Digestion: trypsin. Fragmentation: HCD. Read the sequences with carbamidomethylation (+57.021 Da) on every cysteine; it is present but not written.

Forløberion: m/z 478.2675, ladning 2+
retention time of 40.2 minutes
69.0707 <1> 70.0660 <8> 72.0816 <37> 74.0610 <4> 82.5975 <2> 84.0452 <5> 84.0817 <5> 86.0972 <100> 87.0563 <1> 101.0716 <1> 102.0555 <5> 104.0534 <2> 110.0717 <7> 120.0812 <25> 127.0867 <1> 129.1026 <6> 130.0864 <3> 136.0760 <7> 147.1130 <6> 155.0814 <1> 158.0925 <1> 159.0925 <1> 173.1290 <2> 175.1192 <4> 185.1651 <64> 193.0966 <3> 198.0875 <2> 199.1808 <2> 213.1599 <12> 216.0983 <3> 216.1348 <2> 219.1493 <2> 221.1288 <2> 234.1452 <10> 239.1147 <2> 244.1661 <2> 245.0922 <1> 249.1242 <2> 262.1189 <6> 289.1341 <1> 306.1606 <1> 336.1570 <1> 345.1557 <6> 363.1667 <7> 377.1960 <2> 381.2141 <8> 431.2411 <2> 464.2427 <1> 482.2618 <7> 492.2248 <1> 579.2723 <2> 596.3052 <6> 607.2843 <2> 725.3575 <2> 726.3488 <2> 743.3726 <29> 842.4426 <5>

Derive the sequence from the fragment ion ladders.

The precursor appears at m/z 478.2675 with charge 2+; its neutral mass is 954.520 Da.

y fragments, read from the C-terminus, starting with one water and one proton (19.018):
y1 147.1130: +128.0952 = K
y2 234.1452: +87.0322 = S
y3 381.2141: +147.0689 = F
y4 482.2618: +101.0477 = T
y5 596.3052: +114.0434 = N
y6 743.3726: +147.0674 = F
y7 842.4426: +99.0700 = V
Delta mass, final y ion to intact peptide (MH+): 113.09 = L/I

Spectrum assigned to LVFNTFSK (calc. 954.517 Da). The ladders do not distinguish L from I.

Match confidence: confident
Ions assigned: 147.1130 y1, 234.1452 y2, 381.2141 y3, 482.2618 y4, 596.3052 y5, 743.3726 y6, 842.4426 y7, 213.1599 b2, 129.1026 y1-H2O, 130.0864 y1-NH3, 216.1348 y2-H2O, 579.2723 y5-NH3, 725.3575 y6-H2O, 726.3488 y6-NH3, 185.1651 a2, 198.0875 internal NT-H2O, 216.0983 internal NT, 221.1288 internal TF-CO, 249.1242 internal TF, 262.1189 internal FN, 336.1570 internal TFS, 345.1557 internal FNT-H2O, 363.1667 internal FNT, 72.0816 imm(V), 74.0610 imm(T), 84.0817 imm(K-NH3), 86.0972 imm(L/I), 87.0563 imm(N), 120.0812 imm(F)